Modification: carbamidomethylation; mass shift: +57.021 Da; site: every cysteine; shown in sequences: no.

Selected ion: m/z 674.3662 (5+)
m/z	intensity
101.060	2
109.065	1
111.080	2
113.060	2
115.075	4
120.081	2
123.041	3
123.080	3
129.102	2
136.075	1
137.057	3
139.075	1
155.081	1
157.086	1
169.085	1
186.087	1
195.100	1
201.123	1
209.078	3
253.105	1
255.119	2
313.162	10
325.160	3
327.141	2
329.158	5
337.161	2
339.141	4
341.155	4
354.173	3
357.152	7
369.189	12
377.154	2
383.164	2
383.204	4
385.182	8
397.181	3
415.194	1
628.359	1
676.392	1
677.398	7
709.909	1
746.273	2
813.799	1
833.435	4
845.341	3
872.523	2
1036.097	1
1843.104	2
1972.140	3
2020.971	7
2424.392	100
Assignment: NAIDDGCVVPGAGAVEVALAEALIKYKPSVKGR
Probability: 90%
PTMs: only the fixed ones
Elemental formula: C148H247N41O46S
Calculated mass: 3366.7970 Da
Precursor error: -0.7 ppm
Backbone bonds with an ion: 8 of 32
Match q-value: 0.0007
Source protein: T-complex protein 1 subunit zeta (Cct6a, P80317)
Organism: Mus musculus
Peak labels:
101.060	2	?
109.065	1	?
111.080	2	?
113.060	2	?
115.075	4	?
120.081	2	?
123.041	3	?
123.080	3	?
129.102	2	?
136.075	1	Y immonium
137.057	3	?
139.075	1	?
155.081	1	int. PG
157.086	1	?
169.085	1	?
186.087	1	b_2
195.100	1	?
201.123	1	?
209.078	3	?
253.105	1	?
255.119	2	?
313.162	10	?
325.160	3	?
327.141	2	?
329.158	5	?
337.161	2	?
339.141	4	?
341.155	4	?
354.173	3	int. PGAGA
357.152	7	?
369.189	12	?
377.154	2	?
383.164	2	?
383.204	4	?
385.182	8	?
397.181	3	?
415.194	1	?
628.359	1	?
676.392	1	?
677.398	7	?
709.909	1	?
746.273	2	b_7
813.799	1	?
833.435	4	?
845.341	3	b_8
872.523	2	y_16^2+
1036.097	1	y_19^2+
1843.104	2	y_17
1972.140	3	y_18
2020.971	7	?
2424.392	100	y_24

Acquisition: The study's record names Homo sapiens and Mus musculus. Recorded for this sample: method: HCD, Orbitrap MS/MS peak list (MaxQuant). Peptides were produced with trypsin as the protease. Where isotope peaks gave a fragment's charge, it was converted to its singly charged m/z.